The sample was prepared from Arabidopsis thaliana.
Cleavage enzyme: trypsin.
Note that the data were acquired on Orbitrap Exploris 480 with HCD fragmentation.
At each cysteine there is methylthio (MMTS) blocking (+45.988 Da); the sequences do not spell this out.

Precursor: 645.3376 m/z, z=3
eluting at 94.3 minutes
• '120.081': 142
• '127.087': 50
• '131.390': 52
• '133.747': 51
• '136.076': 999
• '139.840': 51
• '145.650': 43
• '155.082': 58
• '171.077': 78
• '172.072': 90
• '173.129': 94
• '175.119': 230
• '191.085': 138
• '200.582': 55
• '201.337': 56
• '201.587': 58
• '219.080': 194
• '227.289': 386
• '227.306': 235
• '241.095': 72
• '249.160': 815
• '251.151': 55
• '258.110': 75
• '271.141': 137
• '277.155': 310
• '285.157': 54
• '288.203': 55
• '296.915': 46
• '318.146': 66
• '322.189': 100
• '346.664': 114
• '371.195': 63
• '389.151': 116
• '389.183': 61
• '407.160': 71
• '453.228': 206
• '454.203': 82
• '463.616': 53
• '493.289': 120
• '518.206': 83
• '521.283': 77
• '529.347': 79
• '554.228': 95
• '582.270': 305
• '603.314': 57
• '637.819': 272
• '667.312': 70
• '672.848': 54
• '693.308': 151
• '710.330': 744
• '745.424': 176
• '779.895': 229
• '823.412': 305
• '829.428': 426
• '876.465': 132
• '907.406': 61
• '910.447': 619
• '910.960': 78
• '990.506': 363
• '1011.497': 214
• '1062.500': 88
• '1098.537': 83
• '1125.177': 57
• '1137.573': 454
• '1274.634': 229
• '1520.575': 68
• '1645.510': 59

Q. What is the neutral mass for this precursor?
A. (m/z − 1.00728) × 3 = 1932.991 Da.

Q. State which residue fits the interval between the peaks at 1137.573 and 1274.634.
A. The residue matching the gap of 137.061 is histidine (H), residue mass 137.059.

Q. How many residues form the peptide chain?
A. 16 amino acid residues.

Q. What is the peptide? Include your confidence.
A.
1. LYVGNLHFNMSELQLR (99%)

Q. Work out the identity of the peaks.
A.
120.081 imm(F)
136.076 imm(Y)
172.072 internal-GN
175.119 y1
191.085 internal-MS-CO
219.080 internal-MS
249.160 a2
251.151 internal-LH
271.141 internal-VGN
277.155 b2
285.157 internal-GNL
288.203 y2
371.195 internal-ELQ
529.347 y4
637.819 y10 2+
745.424 y6
779.895 y13 2+
829.428 y14 2+
876.465 y7
910.960 y15 2+
990.506 y8
1137.573 y9
1274.634 y10

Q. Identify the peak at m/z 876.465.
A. Peak m/z 876.465 -> y7: the last 7 residues (MSELQLR), charge 1+.

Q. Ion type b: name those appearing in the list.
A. b2.

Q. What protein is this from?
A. Splicing factor-like protein (Q9FIB8), residues 267 to 282; it is shared, with other genes numbering 5.

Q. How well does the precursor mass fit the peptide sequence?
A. m/z (calc) = 645.3366; error = +1.5 ppm.